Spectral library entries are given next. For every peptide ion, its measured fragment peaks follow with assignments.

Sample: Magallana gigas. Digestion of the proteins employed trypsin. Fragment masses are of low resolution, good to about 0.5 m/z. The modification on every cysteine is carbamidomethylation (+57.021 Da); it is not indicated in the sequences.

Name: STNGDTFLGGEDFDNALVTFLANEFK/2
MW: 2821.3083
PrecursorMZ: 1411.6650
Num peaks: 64
537.4 11 y4
608.4 20 y5
670.3 8
677.5 7
688.4 10
721.4 27 y6
722.5 10 y6 M+1
800.6 11
801.4 9
868.6 16 y7
869.6 10 y7 M+1
969.5 100 y8
970.6 45 y8 M+1
1068.6 36 y9
1069.6 28 y9 M+1
1079.5 7 b11
1176.5 8 b12-H2O
1181.8 27 y10
1182.8 15 y10 M+1
1252.7 16 y11
1253.7 13 y11 M+1
1260.6 7 y23²⁺
1318.1 13
1323.9 7
1341.7 14 b13
1366.8 41 y12
1367.9 8 y12 M+1
1394.3 16
1456.7 7 b14
1481.8 28 y13
1482.8 11 y13 M+1
1570.8 6 b15
1606.3 11
1607.5 8
1623.7 6 b16-H2O
1624.6 8 b16-NH3
1628.9 21 y14
1629.9 21 y14 M+1
1641.7 13 b16
1650.8 6
1719.6 9
1720.7 6
1736.8 6 b17-H2O
1737.8 8 b17-NH3
1738.8 6 b17-NH3 M+1
1739.7 7
1743.9 27 y15
1745.0 35 y15 M+1
1754.8 13 b17
1755.7 8 b17 M+1
1756.7 6
1802.0 7
1835.9 16 b18-H2O
1836.9 20 b18-NH3
1854.1 28
1855.0 19
1873.2 9
1874.4 7
1930.6 22
1931.6 21
1938.6 8
1955.9 9
1987.9 48
1988.9 59
Conf.: 99%

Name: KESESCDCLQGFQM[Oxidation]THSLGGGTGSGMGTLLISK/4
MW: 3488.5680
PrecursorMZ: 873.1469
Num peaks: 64
558.3 21
619.2 19 b10²⁺
731.4 44 y7
732.6 16 y7 M+1
749.3 23
750.4 25
751.5 14
768.2 34 y17²⁺
769.4 13
787.3 13
797.1 13
804.2 18
810.1 24
823.0 38
837.2 15 y18²⁺
842.7 18
846.6 20
847.3 21
848.7 14
851.5 14
852.2 35
853.3 22
855.2 38
856.1 33
857.8 51 b24³⁺
859.1 20
860.0 82
860.8 13
862.4 25 y8
864.2 100
865.2 20
919.5 19 y9
920.7 36 b26³⁺
939.5 33 b27³⁺
944.3 15
952.1 14
959.4 81
960.4 37
961.4 26
967.4 13
973.3 13 b28³⁺
996.4 18 b8
1005.1 41
1006.2 16
1010.8 25
1019.3 17
1042.7 24
1047.5 14
1048.5 43 b30³⁺
1049.2 39 y30³⁺
1060.3 24
1061.5 15
1063.5 15 y11
1078.6 16
1079.8 14
1080.7 35
1086.3 49 b31³⁺
1087.1 68
1109.6 19 b9
1118.4 29
1218.6 16
1333.5 15
1334.5 15
1446.6 16
Conf.: 98%